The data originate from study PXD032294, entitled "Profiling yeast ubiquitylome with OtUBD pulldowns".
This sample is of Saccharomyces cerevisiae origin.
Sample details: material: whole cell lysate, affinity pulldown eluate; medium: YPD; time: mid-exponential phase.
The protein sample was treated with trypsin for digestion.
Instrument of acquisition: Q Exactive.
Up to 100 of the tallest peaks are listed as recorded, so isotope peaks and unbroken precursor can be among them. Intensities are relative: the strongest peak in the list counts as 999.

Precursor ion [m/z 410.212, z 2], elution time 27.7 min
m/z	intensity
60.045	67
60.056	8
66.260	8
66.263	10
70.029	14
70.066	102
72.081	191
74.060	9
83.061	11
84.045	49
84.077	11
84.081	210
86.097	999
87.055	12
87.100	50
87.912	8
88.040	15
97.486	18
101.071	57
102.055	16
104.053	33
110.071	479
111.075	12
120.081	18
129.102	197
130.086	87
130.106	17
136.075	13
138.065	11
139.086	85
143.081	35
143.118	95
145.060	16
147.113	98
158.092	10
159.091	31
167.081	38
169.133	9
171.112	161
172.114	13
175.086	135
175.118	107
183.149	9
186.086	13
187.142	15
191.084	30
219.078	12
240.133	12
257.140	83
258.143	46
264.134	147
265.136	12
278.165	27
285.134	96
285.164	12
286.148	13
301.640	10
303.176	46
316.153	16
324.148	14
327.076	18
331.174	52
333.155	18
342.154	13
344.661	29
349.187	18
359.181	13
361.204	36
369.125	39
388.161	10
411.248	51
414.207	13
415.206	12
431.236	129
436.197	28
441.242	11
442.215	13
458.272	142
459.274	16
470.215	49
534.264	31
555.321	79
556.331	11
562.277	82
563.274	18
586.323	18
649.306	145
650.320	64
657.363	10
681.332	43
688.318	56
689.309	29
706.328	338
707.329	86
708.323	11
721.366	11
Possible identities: {"LGSMQQR": 0.99}
Matched intensity: 46% | Bond coverage: 6 of 6 | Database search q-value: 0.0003 | Protein match: Protein ECM21 (ECM21, P38167) | Residues: 38-44 | Organism: Saccharomyces cerevisiae | Observed mass: 818.409 Da | Residues whose order the peaks leave open: none
Fragment annotation:
imm S	60.045
imm Q-17	84.045
imm L/I	86.097
imm L/I+i	87.100
imm Q	101.071
imm M	104.053
a2	143.118
GS internal	145.060
y1-17	158.092
b2	171.112
b2+i	172.114
y1	175.118
SM-28 internal	191.084
SM internal	219.078
b3-18	240.133
y2-18	285.164
y2-17	286.148
y2	303.176
y5-18^2	316.153
y6-18^2	344.661
MQQ internal	388.161
y3-17	414.207
y3	431.236
y4	562.277
y5	649.306
y6-18	688.318
y6-17	689.309
y6	706.328
y6+i	707.329